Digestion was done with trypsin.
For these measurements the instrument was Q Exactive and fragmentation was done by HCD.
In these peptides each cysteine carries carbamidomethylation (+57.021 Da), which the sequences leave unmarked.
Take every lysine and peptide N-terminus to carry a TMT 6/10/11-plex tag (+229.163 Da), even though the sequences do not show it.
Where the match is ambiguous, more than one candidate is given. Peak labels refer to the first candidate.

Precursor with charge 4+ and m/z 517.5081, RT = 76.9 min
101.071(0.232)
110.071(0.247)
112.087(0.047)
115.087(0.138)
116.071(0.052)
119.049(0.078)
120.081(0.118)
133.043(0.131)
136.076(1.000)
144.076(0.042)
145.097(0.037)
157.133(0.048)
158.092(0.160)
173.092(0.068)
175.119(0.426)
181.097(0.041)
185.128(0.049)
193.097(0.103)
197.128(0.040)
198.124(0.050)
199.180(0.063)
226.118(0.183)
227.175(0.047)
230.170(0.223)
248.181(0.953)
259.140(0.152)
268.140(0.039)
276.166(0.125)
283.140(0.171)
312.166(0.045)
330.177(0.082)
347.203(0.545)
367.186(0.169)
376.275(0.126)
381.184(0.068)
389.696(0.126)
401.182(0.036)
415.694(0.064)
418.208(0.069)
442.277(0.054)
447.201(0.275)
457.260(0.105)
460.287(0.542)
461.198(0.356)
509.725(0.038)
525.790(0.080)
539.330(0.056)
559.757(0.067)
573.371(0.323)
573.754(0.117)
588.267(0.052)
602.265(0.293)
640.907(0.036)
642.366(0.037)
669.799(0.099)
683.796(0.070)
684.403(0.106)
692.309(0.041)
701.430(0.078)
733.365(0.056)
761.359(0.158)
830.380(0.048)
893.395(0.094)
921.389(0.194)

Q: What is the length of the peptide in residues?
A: Length: 15 residues.

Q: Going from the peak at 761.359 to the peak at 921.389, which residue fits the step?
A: A difference of 160.030 is observed; it matches cysteine (C) with carbamidomethylation, residue mass 160.031.

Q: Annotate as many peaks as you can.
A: Imm-Q at 101.071 | Imm-H at 110.071 | Imm-R-NH3 at 112.087 | Imm-F at 120.081 | Imm-C(cam) at 133.043 | Imm-Y at 136.076 | internal AT-CO at 145.097 | internal LA-CO at 157.133 | y1-NH3 at 158.092 | internal AT at 173.092 | y1 at 175.119 | internal LA at 185.128 | internal PQ-CO at 198.124 | internal LL-CO at 199.180 | internal PQ at 226.118 | internal LL at 227.175 | whole tag at 230.170 | y2-NH3 at 259.140 | y2 at 276.166 | internal PQG at 283.140 | y3-NH3 at 330.177 | y3 at 347.203 | b4++ at 381.184 | y4-H2O at 442.277 | y4 at 460.287 | b5++ at 461.198 | b6++ at 509.725 | y5 at 573.371 | b7++ at 573.754 | b8++ at 602.265 | b9++ at 683.796 | y6-NH3 at 684.403 | y6 at 701.430 | a4 at 733.365 | b4 at 761.359 | a5 at 893.395 | b5 at 921.389

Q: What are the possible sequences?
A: FSCHCPQGYQLLATR
Confidence: 0.99
Other contenders: none found

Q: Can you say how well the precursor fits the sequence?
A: The deviation from the calculated m/z of 517.5080 is +0.2 ppm.

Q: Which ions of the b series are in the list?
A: b4, b5, b6, b7, b8 and b9.

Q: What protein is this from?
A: EGF-containing fibulin-like extracellular matrix protein 2 (Efemp2, Q9WVJ9), residues 265 to 279.